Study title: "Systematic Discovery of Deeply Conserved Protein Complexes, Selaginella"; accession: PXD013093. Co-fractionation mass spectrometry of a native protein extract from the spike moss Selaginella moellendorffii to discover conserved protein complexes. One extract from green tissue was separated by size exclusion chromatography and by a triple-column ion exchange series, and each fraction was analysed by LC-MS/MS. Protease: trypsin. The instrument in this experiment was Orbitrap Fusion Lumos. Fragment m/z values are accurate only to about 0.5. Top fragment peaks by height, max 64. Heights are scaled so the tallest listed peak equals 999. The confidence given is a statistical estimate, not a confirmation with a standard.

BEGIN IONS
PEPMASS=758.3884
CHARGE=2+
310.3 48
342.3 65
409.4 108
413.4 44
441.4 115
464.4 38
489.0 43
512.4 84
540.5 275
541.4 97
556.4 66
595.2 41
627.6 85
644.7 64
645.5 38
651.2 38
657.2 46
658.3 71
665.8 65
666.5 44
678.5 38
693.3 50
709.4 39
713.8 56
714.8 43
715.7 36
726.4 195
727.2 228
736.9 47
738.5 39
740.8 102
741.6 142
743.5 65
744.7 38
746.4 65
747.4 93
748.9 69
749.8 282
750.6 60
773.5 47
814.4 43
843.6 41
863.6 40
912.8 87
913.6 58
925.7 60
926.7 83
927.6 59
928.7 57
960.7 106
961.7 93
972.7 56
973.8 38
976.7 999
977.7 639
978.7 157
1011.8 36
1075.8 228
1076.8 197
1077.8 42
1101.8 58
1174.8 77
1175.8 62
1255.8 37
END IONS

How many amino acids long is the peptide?
The peptide is 14 residues long.

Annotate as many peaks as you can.
b3 at 342.3, a4 at 413.4, b4 at 441.4, y9++ at 489.0, a5 at 512.4, b5 at 540.5, b5 isotope at 541.4, y12++ at 644.7, y6 at 678.5, y7-H2O at 747.4, precursor-H2O++ at 749.8, b9 at 925.7, y9 at 976.7, y9 isotope at 977.7, y10 at 1075.8, y10 isotope at 1076.8, y11 at 1174.8, y11 isotope at 1175.8

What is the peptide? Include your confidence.
MPLVVPNSSPM(ox)ATR, 0.99

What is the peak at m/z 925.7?
m/z 925.7 is identified as b9, representing the first 9 residues (MPLVVPNSS), charge 1+.